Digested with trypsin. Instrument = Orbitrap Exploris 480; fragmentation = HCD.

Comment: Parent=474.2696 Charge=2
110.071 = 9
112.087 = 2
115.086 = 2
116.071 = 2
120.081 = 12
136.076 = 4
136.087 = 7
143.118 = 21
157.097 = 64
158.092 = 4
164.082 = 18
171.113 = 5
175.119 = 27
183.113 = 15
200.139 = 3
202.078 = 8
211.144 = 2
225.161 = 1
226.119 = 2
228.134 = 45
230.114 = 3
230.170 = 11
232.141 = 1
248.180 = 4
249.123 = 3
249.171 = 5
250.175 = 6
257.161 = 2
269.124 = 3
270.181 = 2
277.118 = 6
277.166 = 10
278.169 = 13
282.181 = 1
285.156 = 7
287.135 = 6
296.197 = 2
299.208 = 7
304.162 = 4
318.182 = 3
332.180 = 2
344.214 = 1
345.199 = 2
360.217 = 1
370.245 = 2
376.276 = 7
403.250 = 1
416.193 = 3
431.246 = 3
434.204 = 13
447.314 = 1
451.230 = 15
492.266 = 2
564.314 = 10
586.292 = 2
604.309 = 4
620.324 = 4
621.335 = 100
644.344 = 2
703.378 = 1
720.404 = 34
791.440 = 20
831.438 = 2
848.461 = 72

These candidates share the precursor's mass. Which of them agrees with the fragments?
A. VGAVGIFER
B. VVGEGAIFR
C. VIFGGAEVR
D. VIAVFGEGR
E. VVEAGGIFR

A; VGAVGIFER.

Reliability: 0.99
Ion assignments: y1 175.119 | y2 304.162 | y3 451.230 | y4 564.314 | y5 621.335 | y6 720.404 | y7 791.440 | y8 848.461 | b2 157.097 | b3 228.134 | y1-NH3 158.092 | y2-NH3 287.135 | y3-NH3 434.204 | y5-NH3 604.309 | y6-NH3 703.378 | y8-NH3 831.438 | a3 200.139 | int(AV-CO) 143.118 | int(AV) 171.113 | int(FE-CO) 249.123 | int(VGI) 270.181 | int(FE) 277.118 | int(GAVG) 285.156 | int(GIF) 318.182 | imm(R-NH3) 112.087 | imm(F) 120.081